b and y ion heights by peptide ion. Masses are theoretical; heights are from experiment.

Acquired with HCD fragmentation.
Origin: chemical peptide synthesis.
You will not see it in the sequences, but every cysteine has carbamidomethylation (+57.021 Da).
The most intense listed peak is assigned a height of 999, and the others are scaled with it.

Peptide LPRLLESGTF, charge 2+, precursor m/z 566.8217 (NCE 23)
mass 166.086 i 999 ann y1+
mass 211.144 i 33 ann b2+
mass 267.134 i 542 ann y2+
mass 324.155 i 99 ann y3+
mass 361.732 i 10 ann b6++
mass 367.245 i 91 ann b3+
mass 405.248 i 44 ann b7++
mass 411.187 i 84 ann y4+
mass 433.758 i 105 ann b8++
mass 480.329 i 71 ann b4+
mass 484.282 i 566 ann b9++
mass 510.280 i 243 ann y9++
mass 540.230 i 118 ann y5+
mass 593.413 i 303 ann b5+
mass 653.314 i 28 ann y6+
mass 722.456 i 430 ann b6+
mass 766.398 i 38 ann y7+
mass 809.488 i 321 ann b7+
mass 866.509 i 609 ann b8+
mass 922.499 i 68 ann y8+
mass 967.557 i 847 ann b9+
mass 1019.552 i 109 ann y9+

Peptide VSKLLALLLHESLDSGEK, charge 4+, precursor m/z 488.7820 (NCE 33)
mass 147.113 i 220 ann y1+
mass 187.108 i 91 ann b2+
mass 276.155 i 61 ann y2+
mass 306.708 i 36 ann b6++
mass 315.203 i 54 ann b3+
mass 333.177 i 122 ann y3+
mass 420.209 i 594 ann y4+
mass 428.287 i 134 ann b4+
mass 471.252 i 20 ann y13+++
mass 501.230 i 999 ann y9++
mass 535.236 i 271 ann y5+
mass 541.371 i 106 ann b5+
mass 544.863 i 30 ann b10++
mass 557.772 i 430 ann y10++
mass 589.340 i 70 ann y16+++
mass 609.384 i 27 ann b11++
mass 612.408 i 280 ann b6+
mass 614.314 i 541 ann y11++
mass 618.351 i 221 ann y17+++
mass 648.320 i 77 ann y6+
mass 652.900 i 63 ann b12++
mass 670.856 i 418 ann y12++
mass 706.375 i 407 ann y13++
mass 725.492 i 99 ann b7+
mass 735.352 i 349 ann y7+
mass 762.917 i 369 ann y14++
mass 819.459 i 386 ann y15++
mass 838.576 i 29 ann b8+
mass 864.395 i 481 ann y8+
mass 1001.453 i 360 ann y9+
mass 1114.537 i 145 ann y10+
mass 1227.622 i 56 ann y11+

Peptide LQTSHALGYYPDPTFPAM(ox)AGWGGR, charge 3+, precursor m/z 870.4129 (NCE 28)
mass 175.119 i 58 ann y1+
mass 242.150 i 76 ann b2+
mass 289.162 i 58 ann y3+
mass 343.198 i 26 ann b3+
mass 411.190 i 87 ann y8++
mass 459.716 i 464 ann y9++
mass 475.241 i 24 ann y4+
mass 486.251 i 26 ann b9++
mass 532.263 i 72 ann y5+
mass 533.250 i 270 ann y10++
mass 567.289 i 65 ann b5+
mass 603.300 i 104 ann y6+
mass 632.301 i 457 ann y12++
mass 638.326 i 110 ann b6+
mass 722.349 i 25 ann b13++
mass 738.340 i 264 ann y14++
mass 750.335 i 85 ann y7+
mass 751.410 i 145 ann b7+
mass 808.431 i 77 ann b8+
mass 819.872 i 70 ann y15++
mass 821.372 i 110 ann y8+
mass 918.425 i 999 ann y9+
mass 971.495 i 404 ann b9+
mass 1065.493 i 133 ann y10+
mass 1134.558 i 470 ann b10+
mass 1166.541 i 56 ann y11+
mass 1263.594 i 170 ann y12+
mass 1346.638 i 221 ann b12+
mass 1378.621 i 38 ann y13+
mass 1475.674 i 52 ann y14+

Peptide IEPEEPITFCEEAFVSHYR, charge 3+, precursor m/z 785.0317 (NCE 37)
mass 175.119 i 456 ann y1+
mass 238.124 i 49 ann y3++
mass 243.134 i 449 ann b2+
mass 338.182 i 159 ann y2+
mass 340.187 i 55 ann b3+
mass 475.241 i 216 ann y3+
mass 562.273 i 999 ann y4+
mass 569.270 i 51 ann y9++
mass 661.342 i 558 ann y5+
mass 773.343 i 116 ann y12++
mass 808.409 i 563 ann b7+
mass 808.410 i 563 ann y6+
mass 878.412 i 162 ann y14++
mass 879.447 i 753 ann y7+
mass 1008.490 i 465 ann y8+
mass 1137.532 i 420 ann y9+
mass 1297.563 i 414 ann y10+
mass 1444.631 i 300 ann y11+
mass 1545.678 i 299 ann b13+
mass 1545.679 i 299 ann y12+
mass 1755.816 i 69 ann y14+

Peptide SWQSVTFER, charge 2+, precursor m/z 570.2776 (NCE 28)
mass 175.119 i 48 ann y1+
mass 274.119 i 607 ann b2+
mass 276.642 i 6 ann y4++
mass 304.162 i 38 ann y2+
mass 326.177 i 7 ann y5++
mass 402.177 i 107 ann b3+
mass 433.722 i 77 ann y7++
mass 451.230 i 103 ann y3+
mass 489.209 i 47 ann b4+
mass 526.762 i 37 ann y8++
mass 552.278 i 377 ann y4+
mass 588.278 i 9 ann b5+
mass 651.346 i 170 ann y5+
mass 689.325 i 5 ann b6+
mass 738.378 i 847 ann y6+
mass 866.437 i 999 ann y7+

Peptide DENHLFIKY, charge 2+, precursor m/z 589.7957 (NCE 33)
mass 182.081 i 209 ann y1+
mass 245.077 i 73 ann b2+
mass 310.176 i 456 ann y2+
mass 359.120 i 23 ann b3+
mass 410.739 i 21 ann y6++
mass 423.260 i 50 ann y3+
mass 467.761 i 44 ann y7++
mass 496.179 i 455 ann b4+
mass 499.259 i 14 ann b8++
mass 532.282 i 18 ann y8++
mass 570.329 i 66 ann y4+
mass 609.263 i 735 ann b5+
mass 683.413 i 49 ann y5+
mass 756.331 i 999 ann b6+
mass 820.472 i 31 ann y6+
mass 869.415 i 388 ann b7+
mass 997.510 i 29 ann b8+

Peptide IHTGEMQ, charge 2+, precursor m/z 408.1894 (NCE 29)
mass 147.076 i 999 ann y1+
mass 251.150 i 568 ann b2+
mass 278.117 i 68 ann y2+
mass 352.198 i 97 ann b3+
mass 409.219 i 55 ann b4+
mass 538.262 i 576 ann b5+
mass 669.302 i 180 ann b6+

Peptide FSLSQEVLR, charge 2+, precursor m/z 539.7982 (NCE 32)
mass 175.119 i 211 ann y1+
mass 235.108 i 339 ann b2+
mass 288.203 i 416 ann y2+
mass 348.192 i 59 ann b3+
mass 387.271 i 104 ann y3+
mass 422.748 i 38 ann y7++
mass 516.314 i 183 ann y4+
mass 644.373 i 294 ann y5+
mass 731.405 i 999 ann y6+
mass 844.489 i 628 ann y7+
mass 931.521 i 451 ann y8+

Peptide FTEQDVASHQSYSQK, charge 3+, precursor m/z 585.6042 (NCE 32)
mass 147.113 i 851 ann y1+
mass 249.123 i 675 ann b2+
mass 275.171 i 232 ann y2+
mass 362.203 i 411 ann y3+
mass 482.728 i 186 ann y8++
mass 518.246 i 446 ann y9++
mass 567.781 i 424 ann y10++
mass 612.299 i 498 ann y5+
mass 689.323 i 644 ann y12++
mass 740.357 i 588 ann y6+
mass 753.845 i 999 ann y13++
mass 804.368 i 797 ann y14++
mass 877.416 i 288 ann y7+
mass 964.448 i 632 ann y8+
mass 1035.485 i 660 ann y9+
mass 1134.554 i 236 ann y10+

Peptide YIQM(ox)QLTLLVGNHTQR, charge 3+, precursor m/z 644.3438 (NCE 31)
mass 175.119 i 137 ann y1+
mass 271.146 i 44 ann y4++
mass 277.155 i 221 ann b2+
mass 303.178 i 24 ann y2+
mass 356.678 i 116 ann y6++
mass 404.225 i 160 ann y3+
mass 405.213 i 122 ann b3+
mass 406.212 i 178 ann y7++
mass 462.754 i 121 ann y8++
mass 519.296 i 141 ann y9++
mass 541.284 i 148 ann y4+
mass 569.820 i 256 ann y10++
mass 626.362 i 142 ann y11++
mass 655.327 i 110 ann y5+
mass 680.307 i 33 ann b5+
mass 690.391 i 116 ann y12++
mass 712.349 i 999 ann y6+
mass 763.909 i 206 ann y13++
mass 764.403 i 150 ann b13++
mass 811.417 i 666 ann y7+
mass 827.938 i 134 ann y14++
mass 924.501 i 375 ann y8+
mass 1007.523 i 36 ann b8+
mass 1037.585 i 228 ann y9+
mass 1120.607 i 42 ann b9+
mass 1138.633 i 223 ann y10+
mass 1379.775 i 25 ann y12+

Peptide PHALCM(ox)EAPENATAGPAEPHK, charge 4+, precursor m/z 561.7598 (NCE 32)
mass 147.113 i 106 ann y1+
mass 191.116 i 15 ann y3++
mass 235.119 i 364 ann b2+
mass 284.172 i 67 ann y2+
mass 290.139 i 133 ann b5++
mass 306.156 i 128 ann b3+
mass 339.682 i 271 ann y6++
mass 363.657 i 250 ann b6++
mass 368.193 i 201 ann y7++
mass 381.224 i 614 ann y3+
mass 403.711 i 64 ann y8++
mass 419.240 i 214 ann b4+
mass 428.178 i 779 ann b7++
mass 440.218 i 204 ann y13+++
mass 454.235 i 37 ann y9++
mass 463.697 i 239 ann b8++
mass 463.897 i 19 ann y14+++
mass 510.267 i 87 ann y4+
mass 546.775 i 50 ann y11++
mass 576.744 i 21 ann b10++
mass 579.271 i 280 ann b5+
mass 581.304 i 110 ann y5+
mass 611.297 i 57 ann y12++
mass 633.766 i 51 ann b11++
mass 659.823 i 999 ann y13++
mass 669.284 i 75 ann b12++
mass 678.357 i 287 ann y6+
mass 695.341 i 95 ann y14++
mass 726.306 i 144 ann b6+
mass 735.378 i 417 ann y7+
mass 806.416 i 296 ann y8+
mass 855.349 i 289 ann b7+
mass 907.463 i 190 ann y9+
mass 926.386 i 166 ann b8+
mass 978.500 i 62 ann y10+
mass 1092.543 i 99 ann y11+
mass 1221.586 i 36 ann y12+

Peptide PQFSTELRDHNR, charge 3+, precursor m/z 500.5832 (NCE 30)
mass 175.119 i 65 ann y1+
mass 226.119 i 243 ann b2+
mass 289.162 i 7 ann y2+
mass 349.178 i 4 ann y5++
mass 373.187 i 20 ann b3+
mass 405.720 i 151 ann y6++
mass 426.221 i 186 ann y3+
mass 470.241 i 12 ann y7++
mass 520.765 i 33 ann y8++
mass 537.764 i 6 ann b9++
mass 541.248 i 19 ann y4+
mass 564.281 i 184 ann y9++
mass 637.815 i 999 ann y10++
mass 663.315 i 14 ann b11++
mass 690.309 i 7 ann b6+
mass 701.845 i 542 ann y11++

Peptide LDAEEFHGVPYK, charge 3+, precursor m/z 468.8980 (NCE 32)
mass 147.113 i 999 ann y1+
mass 229.118 i 296 ann b2+
mass 310.176 i 163 ann y2+
mass 350.692 i 82 ann y6++
mass 407.229 i 830 ann y3+
mass 424.227 i 105 ann y7++
mass 488.748 i 115 ann y8++
mass 563.319 i 296 ann y5+
mass 588.788 i 473 ann y10++
mass 646.301 i 575 ann y11++
mass 700.378 i 245 ann y6+
mass 847.446 i 134 ann y7+
mass 976.489 i 124 ann y8+